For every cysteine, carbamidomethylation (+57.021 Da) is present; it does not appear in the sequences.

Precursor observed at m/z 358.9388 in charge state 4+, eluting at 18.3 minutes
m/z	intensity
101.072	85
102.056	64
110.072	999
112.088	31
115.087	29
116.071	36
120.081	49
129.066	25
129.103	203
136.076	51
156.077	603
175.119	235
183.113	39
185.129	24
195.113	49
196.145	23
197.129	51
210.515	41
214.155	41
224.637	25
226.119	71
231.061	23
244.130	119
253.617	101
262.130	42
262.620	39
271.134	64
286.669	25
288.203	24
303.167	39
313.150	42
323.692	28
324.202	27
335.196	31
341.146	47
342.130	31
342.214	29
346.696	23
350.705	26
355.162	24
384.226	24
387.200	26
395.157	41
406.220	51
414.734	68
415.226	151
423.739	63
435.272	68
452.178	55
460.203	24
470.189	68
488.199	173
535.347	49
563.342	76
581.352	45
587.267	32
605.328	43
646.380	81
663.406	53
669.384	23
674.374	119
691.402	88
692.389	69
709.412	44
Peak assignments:
101.07  imm Q
102.06  imm E
110.07  imm H
112.09  imm R-17
156.08  y1
226.12  b2-18
231.06  int. DD
244.13  b2
303.17  y5^2
341.15  b3-18
342.13  b3-17
415.23  y7-17^2
423.74  y7^2
460.20  a4
470.19  b4-18
488.20  b4
587.27  b5
605.33  y5
Potential peptides:
* KDDEVQLVRGHH, 90%
Molecular formula: C60H97N21O20
Calculated mass: 1431.7219 Da
Intensity explained: 52%
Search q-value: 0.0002
Neutral mass: 1431.726 Da

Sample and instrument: Taxon: Macrostomum lignano. Footprint, tail tissue or PNA pull-down proteins reduced (DTT), alkylated (iodoacetamide), digested with trypsin, chymotrypsin, V8, LysC or LysN, ZipTip C18 cleanup; nano-HPLC C18 column coupled to Q Exactive. The peptides come from proteins digested with Lys-N. Peptides were fragmented with HCD and the spectra were recorded on Q Exactive.